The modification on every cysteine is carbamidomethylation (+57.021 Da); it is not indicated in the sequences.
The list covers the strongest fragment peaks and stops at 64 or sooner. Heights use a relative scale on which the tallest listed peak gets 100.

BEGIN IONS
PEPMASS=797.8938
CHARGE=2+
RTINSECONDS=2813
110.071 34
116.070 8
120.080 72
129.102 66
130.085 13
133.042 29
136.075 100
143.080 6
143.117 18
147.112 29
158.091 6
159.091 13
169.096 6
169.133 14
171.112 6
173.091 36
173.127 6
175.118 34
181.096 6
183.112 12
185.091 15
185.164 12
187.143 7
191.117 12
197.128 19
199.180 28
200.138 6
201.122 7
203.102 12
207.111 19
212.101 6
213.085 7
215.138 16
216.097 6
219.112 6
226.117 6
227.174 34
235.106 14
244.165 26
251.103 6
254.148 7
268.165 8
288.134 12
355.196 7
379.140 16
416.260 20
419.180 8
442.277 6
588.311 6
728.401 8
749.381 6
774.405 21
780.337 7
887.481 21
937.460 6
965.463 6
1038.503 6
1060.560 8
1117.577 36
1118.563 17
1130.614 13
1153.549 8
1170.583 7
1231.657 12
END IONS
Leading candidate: AFCVGGGFAAGGTPVAR
Conf.: 0.90
Other candidates: none
Precursor mass error: +0.5 ppm; Explained intensity: 22%; Backbone bonds with an ion: 7 of 16
Marked peaks:
* 175.12 = y1
* 442.28 = y4
* 728.40 = y8
* 1060.56 = y12
* 1117.58 = y13
* 219.11 = b2
* 379.14 = b3
* 158.09 = y1-NH3
* 191.12 = a2
* 120.08 = immonium F
* 133.04 = immonium C(cam)

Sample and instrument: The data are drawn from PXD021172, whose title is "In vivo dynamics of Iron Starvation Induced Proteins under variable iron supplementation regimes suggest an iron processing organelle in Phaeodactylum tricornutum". Sample species: Phaeodactylum tricornutum. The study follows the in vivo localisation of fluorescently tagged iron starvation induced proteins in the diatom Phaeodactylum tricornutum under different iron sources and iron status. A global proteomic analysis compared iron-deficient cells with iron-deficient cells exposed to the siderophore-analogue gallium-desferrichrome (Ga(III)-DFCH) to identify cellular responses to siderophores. Sample conditions: material: cells. The protease here was trypsin. What were the spectra measured on? Q Exactive Plus.